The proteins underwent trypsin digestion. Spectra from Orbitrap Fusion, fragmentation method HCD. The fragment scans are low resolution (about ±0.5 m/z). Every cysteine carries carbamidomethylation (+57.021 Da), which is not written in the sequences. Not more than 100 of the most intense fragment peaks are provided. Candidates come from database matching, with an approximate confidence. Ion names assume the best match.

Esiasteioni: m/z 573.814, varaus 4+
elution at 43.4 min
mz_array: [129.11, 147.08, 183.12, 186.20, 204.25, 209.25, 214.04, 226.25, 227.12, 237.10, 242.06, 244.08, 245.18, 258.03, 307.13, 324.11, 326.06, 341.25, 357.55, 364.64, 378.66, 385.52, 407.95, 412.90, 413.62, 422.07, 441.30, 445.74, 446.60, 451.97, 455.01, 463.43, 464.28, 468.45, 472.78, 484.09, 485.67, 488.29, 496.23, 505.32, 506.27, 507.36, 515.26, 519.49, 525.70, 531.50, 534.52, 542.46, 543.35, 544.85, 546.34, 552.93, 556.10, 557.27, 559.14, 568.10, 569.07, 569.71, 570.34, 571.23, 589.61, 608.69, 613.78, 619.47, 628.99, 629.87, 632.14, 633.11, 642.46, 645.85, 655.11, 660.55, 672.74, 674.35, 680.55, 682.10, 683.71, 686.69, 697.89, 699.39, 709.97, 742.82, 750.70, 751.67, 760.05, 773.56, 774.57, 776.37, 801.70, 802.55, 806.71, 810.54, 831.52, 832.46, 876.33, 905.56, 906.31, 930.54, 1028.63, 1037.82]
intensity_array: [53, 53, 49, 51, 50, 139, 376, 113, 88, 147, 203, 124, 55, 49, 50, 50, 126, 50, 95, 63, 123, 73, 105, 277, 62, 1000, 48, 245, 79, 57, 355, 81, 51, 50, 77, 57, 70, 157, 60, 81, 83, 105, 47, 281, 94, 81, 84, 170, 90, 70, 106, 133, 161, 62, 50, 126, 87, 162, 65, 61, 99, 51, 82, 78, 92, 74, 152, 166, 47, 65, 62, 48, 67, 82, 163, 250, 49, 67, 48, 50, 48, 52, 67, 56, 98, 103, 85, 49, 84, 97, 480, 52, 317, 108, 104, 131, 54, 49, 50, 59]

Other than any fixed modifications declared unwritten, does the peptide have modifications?
Nope.

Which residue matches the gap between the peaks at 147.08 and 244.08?
The gap equals 97.00 and corresponds to proline (P), which has a residue mass of 97.05.

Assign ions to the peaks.
y(1)-H2O 129.11
y(1) 147.08
a(2) 209.25
y(2)-H2O 226.25
b(2) 237.10
y(2) 244.08
b(12)^3+ or b(8)^2+ 422.07
b(13)^3+ 455.01
b(4) 463.43
b(14)^3+ 488.29
b(10)^2+ 519.49
y(5) 542.46
b(11)^2+ 568.10
p-H2O^4+ 569.71
b(13)^2+ 682.10
b(15)^2+ or y(15)-H2O^2+ 760.05
b(16)^2+ 810.54
y(8) 831.52
y(8) iso1 832.46
b(17)^2+ 876.33
y(9) 930.54
y(20)^2+ 1028.63

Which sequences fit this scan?
HVLLVGHSGHPEVVGTMGQLPK [0.99]

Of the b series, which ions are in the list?
b2, b4, b10, b11, b13, b14, b16 and b17.

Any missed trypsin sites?
No, none.